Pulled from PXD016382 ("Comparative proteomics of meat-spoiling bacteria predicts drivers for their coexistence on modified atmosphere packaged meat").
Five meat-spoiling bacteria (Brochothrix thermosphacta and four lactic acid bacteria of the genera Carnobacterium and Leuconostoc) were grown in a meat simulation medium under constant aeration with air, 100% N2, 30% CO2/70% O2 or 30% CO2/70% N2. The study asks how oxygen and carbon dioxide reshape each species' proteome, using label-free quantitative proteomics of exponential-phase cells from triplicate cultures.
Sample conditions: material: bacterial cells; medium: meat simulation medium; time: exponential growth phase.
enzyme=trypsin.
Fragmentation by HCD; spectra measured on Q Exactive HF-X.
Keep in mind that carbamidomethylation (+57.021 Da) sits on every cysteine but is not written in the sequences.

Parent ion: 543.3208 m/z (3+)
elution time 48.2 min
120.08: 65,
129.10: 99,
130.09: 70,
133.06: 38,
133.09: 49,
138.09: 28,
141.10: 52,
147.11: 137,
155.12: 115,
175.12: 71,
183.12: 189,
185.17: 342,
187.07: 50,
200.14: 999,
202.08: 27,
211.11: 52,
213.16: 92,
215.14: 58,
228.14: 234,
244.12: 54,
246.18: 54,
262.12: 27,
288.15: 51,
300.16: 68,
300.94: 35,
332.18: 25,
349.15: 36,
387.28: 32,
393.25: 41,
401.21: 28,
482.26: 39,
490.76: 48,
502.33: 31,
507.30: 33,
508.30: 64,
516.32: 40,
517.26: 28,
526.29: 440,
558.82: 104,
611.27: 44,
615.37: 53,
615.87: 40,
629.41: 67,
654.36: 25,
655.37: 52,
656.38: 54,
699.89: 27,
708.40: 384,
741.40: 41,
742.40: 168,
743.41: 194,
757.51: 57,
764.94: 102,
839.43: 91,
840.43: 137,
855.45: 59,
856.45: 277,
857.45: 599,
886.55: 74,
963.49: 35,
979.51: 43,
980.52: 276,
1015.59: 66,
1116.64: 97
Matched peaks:
175.12  y1 +R
387.28  y3 +IV
516.32  y4 +E
629.41  y5 +L
757.51  y6 +K
886.55  y7 +E
1015.59  y8 +E
508.30  y8^2+
1116.64  y9 +T
558.82  y9^2+
615.37  y10^2+ +I
708.40  y12^2+ +GE
764.94  y13^2+ +L
213.16  b2 +VL
742.40  b7
699.89  y12-NH3^2+
185.17  a2
300.16  internal LGE
401.21  internal GEIT
Rank 1: VLGEITEEKLEIVR
Chance of being right: 50%
Also possible: VLGELTEEKLEIVR [50%]
Measured neutral mass: 1626.941 Da
Probably mixed in: NLNSFNFVK (2+), giving y1 147.11, b2 228.14, y2 246.18, y3 393.25, y4 507.30, y6 741.40, y7 855.45